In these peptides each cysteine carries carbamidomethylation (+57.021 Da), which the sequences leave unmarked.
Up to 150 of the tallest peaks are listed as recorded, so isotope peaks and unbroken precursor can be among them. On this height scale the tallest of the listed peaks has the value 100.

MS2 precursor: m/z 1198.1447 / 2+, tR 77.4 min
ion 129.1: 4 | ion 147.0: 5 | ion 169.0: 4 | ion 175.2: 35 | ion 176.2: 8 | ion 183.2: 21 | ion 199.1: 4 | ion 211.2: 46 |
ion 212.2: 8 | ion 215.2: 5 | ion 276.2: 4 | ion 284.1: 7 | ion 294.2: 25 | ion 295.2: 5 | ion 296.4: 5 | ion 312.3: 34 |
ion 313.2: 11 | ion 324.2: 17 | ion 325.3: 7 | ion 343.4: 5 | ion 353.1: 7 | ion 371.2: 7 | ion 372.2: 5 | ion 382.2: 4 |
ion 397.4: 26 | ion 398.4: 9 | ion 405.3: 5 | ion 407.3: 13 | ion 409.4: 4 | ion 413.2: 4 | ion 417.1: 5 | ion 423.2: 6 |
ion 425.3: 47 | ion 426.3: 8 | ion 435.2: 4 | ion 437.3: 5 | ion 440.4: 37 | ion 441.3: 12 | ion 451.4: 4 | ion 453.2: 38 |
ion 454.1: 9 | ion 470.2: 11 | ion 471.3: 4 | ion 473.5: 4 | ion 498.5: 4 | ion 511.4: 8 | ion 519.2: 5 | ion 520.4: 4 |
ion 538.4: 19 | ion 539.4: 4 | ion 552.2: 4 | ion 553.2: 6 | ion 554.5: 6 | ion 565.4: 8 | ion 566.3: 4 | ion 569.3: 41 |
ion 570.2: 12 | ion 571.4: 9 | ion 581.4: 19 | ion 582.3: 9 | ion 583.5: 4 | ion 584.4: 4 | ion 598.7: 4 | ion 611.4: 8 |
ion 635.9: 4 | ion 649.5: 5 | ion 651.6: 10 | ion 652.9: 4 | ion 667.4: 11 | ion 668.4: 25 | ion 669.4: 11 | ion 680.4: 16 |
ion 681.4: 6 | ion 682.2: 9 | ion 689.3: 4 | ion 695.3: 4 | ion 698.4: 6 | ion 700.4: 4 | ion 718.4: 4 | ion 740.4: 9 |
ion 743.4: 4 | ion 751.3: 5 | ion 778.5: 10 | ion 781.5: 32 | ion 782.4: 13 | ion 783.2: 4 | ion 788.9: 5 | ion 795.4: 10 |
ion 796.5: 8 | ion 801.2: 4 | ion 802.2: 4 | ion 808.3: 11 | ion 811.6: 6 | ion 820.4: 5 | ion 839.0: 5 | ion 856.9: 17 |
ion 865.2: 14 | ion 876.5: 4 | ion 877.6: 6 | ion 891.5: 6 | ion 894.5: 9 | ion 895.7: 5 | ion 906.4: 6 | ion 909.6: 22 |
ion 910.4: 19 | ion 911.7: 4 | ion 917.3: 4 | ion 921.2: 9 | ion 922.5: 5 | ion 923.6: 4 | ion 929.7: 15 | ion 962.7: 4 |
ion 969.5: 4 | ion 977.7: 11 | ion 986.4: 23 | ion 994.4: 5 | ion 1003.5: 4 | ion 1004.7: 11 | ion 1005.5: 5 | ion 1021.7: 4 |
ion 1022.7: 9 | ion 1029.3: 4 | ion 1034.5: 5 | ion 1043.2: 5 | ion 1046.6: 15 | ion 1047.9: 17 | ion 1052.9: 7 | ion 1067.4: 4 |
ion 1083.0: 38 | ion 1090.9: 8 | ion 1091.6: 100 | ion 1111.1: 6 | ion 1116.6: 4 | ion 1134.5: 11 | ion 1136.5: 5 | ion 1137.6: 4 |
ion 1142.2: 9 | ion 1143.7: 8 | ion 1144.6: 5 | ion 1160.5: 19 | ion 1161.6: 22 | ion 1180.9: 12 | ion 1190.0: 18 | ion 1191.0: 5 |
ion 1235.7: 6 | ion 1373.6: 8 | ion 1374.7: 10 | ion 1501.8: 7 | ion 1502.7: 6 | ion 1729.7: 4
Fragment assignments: y1 175.2, y3 440.4, y4 569.3, y5 668.4, y6 781.5, y7 909.6, y8 1046.6, y12 1501.8, y14++ 865.2, y15++ 929.7, y16++ 986.4, b2 215.2, b4 425.3, b5 538.4, b6 667.4, b7 795.4, b8 894.5, b9 1022.7, y7-H2O 891.5, y9-NH3 1143.7, b4-H2O 407.3, b6-H2O 649.5, b7-NH3 778.5, b8-H2O 876.5, b8-NH3 877.6, b9-H2O 1004.7, a4 397.4, y2-H2O or b3-H2O 294.2, y2 or b3 312.3, b4 M+1 426.3, y3 M+1 441.3, b5 M+1 539.4, y4 M+1 570.2, y5 M+1 669.4, y6 M+1 782.4, b8 M+1 895.7, y9-NH3 M+1 1144.6, y12 M+1 1502.7
Matches:
#1 ITPLIEQVQNVNHQLVEQHR 0.99
Mods: none
Explained intensity: 38%
Backbone bonds with an ion: 14 of 19
Measured neutral mass: 2394.275 Da
Order taken from the database: I1-T2, P3-L4, N10-N12, Q18-H19

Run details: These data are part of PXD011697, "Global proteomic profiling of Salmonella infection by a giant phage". Conditions of this sample: organism: Salmonella enterica serovar Typhimurium; material: cells; medium: M9CA medium with glucose. Peptides were generated by digestion with trypsin. MS used: Orbitrap Fusion Lumos. Fragments were measured at unit resolution, so match them within 0.5 m/z.